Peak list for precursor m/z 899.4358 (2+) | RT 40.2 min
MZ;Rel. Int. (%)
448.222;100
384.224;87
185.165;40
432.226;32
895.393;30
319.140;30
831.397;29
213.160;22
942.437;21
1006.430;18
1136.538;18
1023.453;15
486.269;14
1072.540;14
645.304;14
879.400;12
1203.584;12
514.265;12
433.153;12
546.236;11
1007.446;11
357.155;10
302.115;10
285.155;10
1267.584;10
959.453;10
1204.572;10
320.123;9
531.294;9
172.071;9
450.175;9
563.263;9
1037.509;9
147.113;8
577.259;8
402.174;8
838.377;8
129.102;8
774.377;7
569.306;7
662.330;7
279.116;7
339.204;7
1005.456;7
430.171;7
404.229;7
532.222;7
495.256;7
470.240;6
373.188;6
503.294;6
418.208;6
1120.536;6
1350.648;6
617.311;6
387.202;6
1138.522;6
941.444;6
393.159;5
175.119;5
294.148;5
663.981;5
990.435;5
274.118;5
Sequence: VIGNFMIQGGGFEPGM[Oxidation]K
Estimated probability: 98%
Mods: oxidation on M16
Molecular formula: C80H124N20O23S2
Calculated monoisotopic mass: 1796.8590 Da
Mass error: -1.1 ppm
Bonds covered: 11 of 16
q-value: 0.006
Neutral mass: 1796.857 Da
Order taken from the database: V1-I2, G3-N4, G10-F12, P14-G15
Peak identities: 129.10 (y1-18), 147.11 (y1), 172.07 (internal-GN), 185.17 (a2), 213.16 (b2), 279.12 (internal-FM), 285.16 (internal-IGN), 294.15 (y2), 302.12 (internal-PGM[Oxidation]), 319.14 (internal-GNF), 373.19 (internal-MIQ), 384.22 (b4), 393.16 (internal-NFM), 432.23 (internal-IGNF), 448.22 (y4), 503.29 (a5), 514.27 (b5-17), 531.29 (b5), 577.26 (y5), 645.30 (b6-17), 662.33 (b6), 774.38 (y8-64), 831.40 (y9-64), 838.38 (y8), 895.39 (y9), 959.45 (y10-64), 1006.43 (y10-17), 1023.45 (y10), 1072.54 (y11-64), 1136.54 (y11), 1203.58 (b12-18), 1204.57 (b12-17), 1267.58 (y12), 1350.65 (b13)

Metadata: Digested with trypsin. The mass spectrometer used for acquisition was Q Exactive.